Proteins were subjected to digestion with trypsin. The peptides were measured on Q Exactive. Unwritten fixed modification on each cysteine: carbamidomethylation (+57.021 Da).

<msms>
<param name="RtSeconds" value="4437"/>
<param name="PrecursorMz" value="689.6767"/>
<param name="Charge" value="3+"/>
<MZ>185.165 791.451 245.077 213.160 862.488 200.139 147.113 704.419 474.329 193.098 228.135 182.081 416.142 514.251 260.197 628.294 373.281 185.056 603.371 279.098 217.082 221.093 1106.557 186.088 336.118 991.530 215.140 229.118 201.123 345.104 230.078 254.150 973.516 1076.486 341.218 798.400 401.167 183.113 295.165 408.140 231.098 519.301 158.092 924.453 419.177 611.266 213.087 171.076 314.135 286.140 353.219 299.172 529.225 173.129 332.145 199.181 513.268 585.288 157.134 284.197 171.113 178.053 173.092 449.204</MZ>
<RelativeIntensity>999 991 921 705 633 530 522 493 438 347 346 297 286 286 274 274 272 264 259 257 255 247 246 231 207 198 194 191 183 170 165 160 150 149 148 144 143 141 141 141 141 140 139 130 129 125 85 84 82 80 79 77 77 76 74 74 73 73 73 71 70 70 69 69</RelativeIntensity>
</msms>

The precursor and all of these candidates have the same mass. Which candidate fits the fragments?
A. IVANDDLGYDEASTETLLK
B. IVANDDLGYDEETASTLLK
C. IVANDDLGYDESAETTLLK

A fits best. A count of matched b and y ions gives 16 for A, 13 for B and 14 for C.

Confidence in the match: 99%
Peak assignments: 147.113 y1, 158.092 int. AN-CO, 171.113 int. VA, 185.165 a2, 186.088 int. AN, 193.098 int. GY-CO, 201.123 int. DL-CO, 213.087 int. TE-H2O, 213.160 b2, 215.140 int. TL, 217.082 int. DE-CO, 221.093 int. GY, 229.118 int. DL, 230.078 int. ND, 231.098 int. TE, 245.077 int. DE, 260.197 y2, 279.098 int. YD, 284.197 b3, 286.140 int. DLG, 314.135 int. TET-H2O, 332.145 int. TET, 336.118 int. GYD, 345.104 int. NDD, 373.281 y3, 401.167 int. DDLG, 408.140 int. YDE, 416.142 int. ANDD, 419.177 int. STET, 449.204 int. DLGY, 474.329 y4, 513.268 b5, 603.371 y5, 611.266 b6-NH3, 628.294 b6, 704.419 y6, 791.451 y7, 798.400 b8, 862.488 y8, 973.516 y9-H2O, 991.530 y9, 1076.486 b10, 1106.557 y10